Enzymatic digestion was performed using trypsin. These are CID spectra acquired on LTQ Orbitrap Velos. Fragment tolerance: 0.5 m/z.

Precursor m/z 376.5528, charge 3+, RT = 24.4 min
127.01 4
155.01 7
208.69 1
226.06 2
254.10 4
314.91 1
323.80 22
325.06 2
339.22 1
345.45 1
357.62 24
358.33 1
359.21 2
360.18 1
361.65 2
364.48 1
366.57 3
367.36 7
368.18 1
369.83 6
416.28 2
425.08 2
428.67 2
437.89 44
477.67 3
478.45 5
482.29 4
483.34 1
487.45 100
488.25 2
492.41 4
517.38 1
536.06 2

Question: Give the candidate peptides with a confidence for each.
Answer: GPVLDTEIRK - confident, 99%

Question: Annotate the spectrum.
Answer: 416.28 = y3, 323.80 = y5²⁺, 437.89 = y7²⁺, 487.45 = y8²⁺, 357.62 = y9³⁺, 155.01 = b2, 254.10 = b3, 367.36 = b4, 482.29 = b5, 127.01 = a2, 226.06 = a3, 368.18 = b4 isotope, 483.34 = b5 isotope

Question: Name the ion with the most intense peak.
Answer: m/z 487.45 = y8²⁺; the last 8 residues (VLDTEIRK), charge 2+.

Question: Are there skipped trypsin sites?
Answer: No cut occurred after R9, so the count is 1.

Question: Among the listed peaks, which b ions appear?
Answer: b2, b3, b4 and b5.

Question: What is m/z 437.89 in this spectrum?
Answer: Ion: y7²⁺. m/z: 437.89. Corresponds to the last 7 residues (LDTEIRK), charge 2+.